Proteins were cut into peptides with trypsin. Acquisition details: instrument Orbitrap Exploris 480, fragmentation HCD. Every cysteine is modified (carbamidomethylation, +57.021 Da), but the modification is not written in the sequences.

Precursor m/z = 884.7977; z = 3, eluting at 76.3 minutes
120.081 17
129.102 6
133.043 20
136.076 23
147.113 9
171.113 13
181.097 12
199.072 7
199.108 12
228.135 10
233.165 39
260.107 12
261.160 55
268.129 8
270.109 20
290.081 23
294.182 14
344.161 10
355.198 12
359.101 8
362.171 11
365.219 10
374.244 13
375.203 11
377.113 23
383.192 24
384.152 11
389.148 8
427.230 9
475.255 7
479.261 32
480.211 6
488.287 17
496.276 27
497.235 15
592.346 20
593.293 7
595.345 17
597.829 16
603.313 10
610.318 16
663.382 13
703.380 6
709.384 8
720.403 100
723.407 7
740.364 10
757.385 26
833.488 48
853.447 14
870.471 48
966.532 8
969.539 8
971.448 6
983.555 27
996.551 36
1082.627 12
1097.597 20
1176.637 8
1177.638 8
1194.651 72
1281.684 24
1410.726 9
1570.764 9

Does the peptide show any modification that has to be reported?
No, nothing to report.

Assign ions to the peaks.
147.113 is y1 | 294.182 is y2 | 365.219 is y3 | 479.261 is y4 | 592.346 is y5 | 663.382 is y6 | 720.403 is y7 | 833.488 is y8 | 996.551 is y9 | 1097.597 is y10 | 1194.651 is y11 | 597.829 is y11²⁺ | 1281.684 is y12 | 1410.726 is y13 | 1570.764 is y14 | 261.160 is b2 | 374.244 is b3 | 488.287 is b4 | 757.385 is b7 | 870.471 is b8 | 983.555 is b9 | 1082.627 is b10 | 129.102 is y1-H2O | 703.380 is y7-NH3 | 1176.637 is y11-H2O | 740.364 is b7-NH3 | 853.447 is b8-NH3 | 966.532 is b9-NH3 | 233.165 is a2 | 171.113 is internal LG | 181.097 is internal PT-H2O | 199.108 is internal PT | 228.135 is internal IN | 260.107 is internal VC | 270.109 is internal PGD | 290.081 is internal CE | 344.161 is internal PTY-H2O | 359.101 is internal CES-H2O | 362.171 is internal PTY | 375.203 is internal FIN | 377.113 is internal CES | 383.192 is internal PGDI | 384.152 is internal NPGD | 389.148 is internal VCE | 475.255 is internal PTYL | 496.276 is internal PGDII | 595.345 is internal PGDIIV | 603.313 is internal PTYLGA | 120.081 is F immonium | 133.043 is C(cam) immonium | 136.076 is Y immonium | 1177.638 is y11-H2O+i

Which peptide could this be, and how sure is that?
IFINPGDIIVCESPTYLGAINAFK
Match confidence: 99%

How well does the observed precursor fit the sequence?
The deviation from the calculated m/z of 884.7962 is +1.6 ppm.

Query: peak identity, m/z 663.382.
Peak m/z 663.382 -> y6: the last 6 residues (AINAFK), charge 1+.